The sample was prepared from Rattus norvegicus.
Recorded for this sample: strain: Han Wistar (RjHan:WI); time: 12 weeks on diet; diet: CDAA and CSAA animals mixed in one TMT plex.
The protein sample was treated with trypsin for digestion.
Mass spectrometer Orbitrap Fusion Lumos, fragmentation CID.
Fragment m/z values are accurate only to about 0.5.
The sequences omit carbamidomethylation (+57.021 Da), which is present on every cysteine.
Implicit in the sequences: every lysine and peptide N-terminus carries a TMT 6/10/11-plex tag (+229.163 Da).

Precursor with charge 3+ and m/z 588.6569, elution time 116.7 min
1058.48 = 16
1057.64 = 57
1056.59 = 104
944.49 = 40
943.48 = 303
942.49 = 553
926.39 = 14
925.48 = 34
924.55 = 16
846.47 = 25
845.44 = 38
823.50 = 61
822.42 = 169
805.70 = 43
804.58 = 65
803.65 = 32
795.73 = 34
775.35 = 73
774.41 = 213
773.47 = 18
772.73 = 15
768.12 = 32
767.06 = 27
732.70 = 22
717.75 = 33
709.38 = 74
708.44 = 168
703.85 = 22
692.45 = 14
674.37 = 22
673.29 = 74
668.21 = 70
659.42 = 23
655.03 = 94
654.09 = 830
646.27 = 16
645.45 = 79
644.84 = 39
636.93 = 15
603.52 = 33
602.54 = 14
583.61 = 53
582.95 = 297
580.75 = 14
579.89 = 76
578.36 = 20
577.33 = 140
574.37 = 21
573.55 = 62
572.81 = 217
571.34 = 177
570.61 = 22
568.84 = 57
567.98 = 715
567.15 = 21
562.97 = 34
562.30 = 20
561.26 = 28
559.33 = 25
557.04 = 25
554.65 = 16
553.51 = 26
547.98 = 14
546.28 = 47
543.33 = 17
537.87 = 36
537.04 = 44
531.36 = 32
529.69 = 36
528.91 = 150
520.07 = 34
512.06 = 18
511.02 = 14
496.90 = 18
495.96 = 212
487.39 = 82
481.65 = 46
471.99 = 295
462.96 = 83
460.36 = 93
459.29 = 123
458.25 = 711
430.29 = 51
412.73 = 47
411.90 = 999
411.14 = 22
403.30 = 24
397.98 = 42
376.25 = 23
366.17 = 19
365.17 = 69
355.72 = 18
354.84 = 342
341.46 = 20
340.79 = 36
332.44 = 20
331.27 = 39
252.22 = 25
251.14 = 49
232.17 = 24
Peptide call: IDIHNPATNEVVGR
Posterior probability: 99%
Also possible: none in contention
Formula: C73[13C]4H127N22[15N]O24 | Theoretical neutral mass: 1762.9529 Da | Mass error: -2.3 ppm | Matched intensity: 65% | Bonds covered: 10 of 13 | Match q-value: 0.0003 | Observed mass: 1762.949 Da | Peptide ends: one end was not made by the enzyme | Residues the ladder does not order: I1-D2, E10-V11, G13-R14
Peaks accounted for: 232.17 y2, 331.27 y3, 354.84 b4++, 411.90 b5++, 458.25 b2, 459.29 b2 isotope, 462.96 y9-H2O++, 471.99 y9++, 495.96 b7++, 528.91 y10++, 546.28 b8++, 559.33 y5, 571.34 b3, 582.95 prec-H2O+++, 654.09 y12++, 673.29 y6, 674.37 y6 isotope, 708.44 b4, 709.38 b4 isotope, 774.41 y7, 775.35 y7 isotope, 822.42 b5, 823.50 b5 isotope, 845.44 y8, 846.47 y8 isotope, 942.49 y9, 943.48 y9 isotope, 1056.59 y10, 1057.64 y10 isotope